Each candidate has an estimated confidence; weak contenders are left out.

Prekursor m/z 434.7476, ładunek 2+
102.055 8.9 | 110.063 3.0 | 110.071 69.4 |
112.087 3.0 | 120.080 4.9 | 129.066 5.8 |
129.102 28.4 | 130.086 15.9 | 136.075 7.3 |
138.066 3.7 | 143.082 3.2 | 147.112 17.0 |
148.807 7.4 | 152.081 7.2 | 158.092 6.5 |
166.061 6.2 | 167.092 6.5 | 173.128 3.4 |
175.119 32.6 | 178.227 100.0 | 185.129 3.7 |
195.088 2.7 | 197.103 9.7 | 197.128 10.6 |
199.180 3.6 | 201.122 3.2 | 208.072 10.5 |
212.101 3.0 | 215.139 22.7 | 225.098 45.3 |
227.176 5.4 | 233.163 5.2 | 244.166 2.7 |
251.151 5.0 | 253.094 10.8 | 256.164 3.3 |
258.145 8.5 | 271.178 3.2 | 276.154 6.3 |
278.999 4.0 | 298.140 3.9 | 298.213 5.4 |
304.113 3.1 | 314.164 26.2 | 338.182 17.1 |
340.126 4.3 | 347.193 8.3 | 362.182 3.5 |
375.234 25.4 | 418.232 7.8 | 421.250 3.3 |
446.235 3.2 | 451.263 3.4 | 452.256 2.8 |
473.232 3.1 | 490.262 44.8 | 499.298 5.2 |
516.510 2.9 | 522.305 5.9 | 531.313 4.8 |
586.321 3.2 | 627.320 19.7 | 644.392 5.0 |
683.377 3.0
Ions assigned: 147.11 [y1]; 276.15 [y2]; 347.19 [y3]; 418.23 [y4]; 531.31 [y5]; 644.39 [y6]; 225.10 [b2]; 338.18 [b3]; 451.26 [b4]; 522.31 [b5]; 129.10 [y1-H2O]; 130.09 [y1-NH3]; 258.15 [y2-H2O]; 197.10 [a2]; 256.16 [internal LAA]; 298.21 [internal LLA]; 102.06 [immonium E]; 110.07 [immonium H]
Match: SHLLAAEK - confident
Formula: C38H65N11O12
Explained intensity: 37%
Bonds covered: 6 of 7
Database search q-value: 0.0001
Measured neutral mass: 867.481 Da
Residues the ladder does not order: S1-H2

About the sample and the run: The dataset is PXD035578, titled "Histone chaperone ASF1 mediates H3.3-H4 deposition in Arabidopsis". organism=Arabidopsis thaliana. The sample: strain: Col-0; method: IP-MS, 140 min gradient, Orbitrap. The enzyme used for digestion was trypsin. The fragments were produced by HCD.